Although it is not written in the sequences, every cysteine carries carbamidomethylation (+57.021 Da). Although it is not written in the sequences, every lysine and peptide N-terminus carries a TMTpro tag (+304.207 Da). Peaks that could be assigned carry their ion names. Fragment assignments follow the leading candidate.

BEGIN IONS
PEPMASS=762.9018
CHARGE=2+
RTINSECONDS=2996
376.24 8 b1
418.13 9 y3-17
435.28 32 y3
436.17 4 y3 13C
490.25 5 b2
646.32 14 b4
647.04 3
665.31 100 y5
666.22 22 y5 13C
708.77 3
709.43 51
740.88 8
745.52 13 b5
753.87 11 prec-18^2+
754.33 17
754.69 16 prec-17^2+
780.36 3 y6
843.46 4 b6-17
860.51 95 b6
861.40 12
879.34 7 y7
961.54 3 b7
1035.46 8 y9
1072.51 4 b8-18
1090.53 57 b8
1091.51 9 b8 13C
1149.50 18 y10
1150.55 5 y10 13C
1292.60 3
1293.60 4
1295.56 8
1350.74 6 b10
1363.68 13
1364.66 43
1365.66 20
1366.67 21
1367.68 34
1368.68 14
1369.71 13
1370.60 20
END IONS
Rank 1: ANGVVDTEPYR (secure)
Modifications: only the fixed ones
Formula: C60[13C]7H106N16[15N]2O22
Theoretical neutral mass: 1523.7905 Da
Precursor mass error: -0.9 ppm
Intensity explained: 61%
Bond coverage: 8 of 10
Protein match: Phosphoserine aminotransferase (serC, A0A291QAX7)
Observed mass: 1523.789 Da
Residues whose order the peaks leave open: G3-V4, P9-Y10

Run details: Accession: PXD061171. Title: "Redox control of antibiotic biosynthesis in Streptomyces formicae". The material is from Streptomyces formicae. Sample conditions: material: whole-cell biomass; medium: SFM agar; time: 5 days growth. Digestion protease: trypsin. Spectra from Orbitrap Eclipse, fragmentation method CID. Fragments were measured at unit resolution, so match them within 0.5 m/z.